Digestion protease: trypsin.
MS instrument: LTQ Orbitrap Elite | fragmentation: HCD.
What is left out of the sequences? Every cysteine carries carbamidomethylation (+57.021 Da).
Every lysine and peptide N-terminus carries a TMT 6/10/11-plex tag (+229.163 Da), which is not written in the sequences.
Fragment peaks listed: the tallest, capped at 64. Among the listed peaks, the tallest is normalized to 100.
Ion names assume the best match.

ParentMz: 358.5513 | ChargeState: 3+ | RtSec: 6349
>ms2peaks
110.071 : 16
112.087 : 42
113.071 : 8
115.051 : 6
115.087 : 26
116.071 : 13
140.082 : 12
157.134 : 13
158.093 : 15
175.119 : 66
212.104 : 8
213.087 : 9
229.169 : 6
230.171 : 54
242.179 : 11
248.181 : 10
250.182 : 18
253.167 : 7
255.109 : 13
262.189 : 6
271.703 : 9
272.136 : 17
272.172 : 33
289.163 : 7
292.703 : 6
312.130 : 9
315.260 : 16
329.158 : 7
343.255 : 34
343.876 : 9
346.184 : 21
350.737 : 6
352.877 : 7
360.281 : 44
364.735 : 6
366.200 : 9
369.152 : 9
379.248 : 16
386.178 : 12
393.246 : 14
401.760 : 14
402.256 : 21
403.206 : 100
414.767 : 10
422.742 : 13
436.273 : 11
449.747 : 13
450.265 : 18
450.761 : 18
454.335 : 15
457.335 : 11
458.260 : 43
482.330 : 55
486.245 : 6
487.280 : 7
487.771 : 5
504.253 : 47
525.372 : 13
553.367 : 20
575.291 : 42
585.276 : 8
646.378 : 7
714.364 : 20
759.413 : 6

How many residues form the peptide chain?
It has 8 residues.

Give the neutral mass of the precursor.
1072.632 Da, the result of (m/z minus 1.00728) times 3.

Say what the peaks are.
403.206 [y4], 175.119 [y1], 482.330 [b2-NH3], 230.171 [whole tag], 504.253 [y5], 575.291 [y6], 112.087 [immonium R-NH3], 343.255 [b1], 346.184 [y3], 714.364 [y7-NH3], 553.367 [b3-NH3], 250.182 [b2++], 450.265 [b7++], 272.136 [y2-NH3], 315.260 [a1], 158.093 [y1-NH3], 393.246 [b6++], 386.178 [y4-NH3], 366.200 [y7++], 329.158 [y3-NH3], 352.877 [precursor-NH3+++], 289.163 [y2], 364.735 [b5++], 115.051 [int. GG], 486.245 [y5-H2O]

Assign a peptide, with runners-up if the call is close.
LRATGGNR - 99%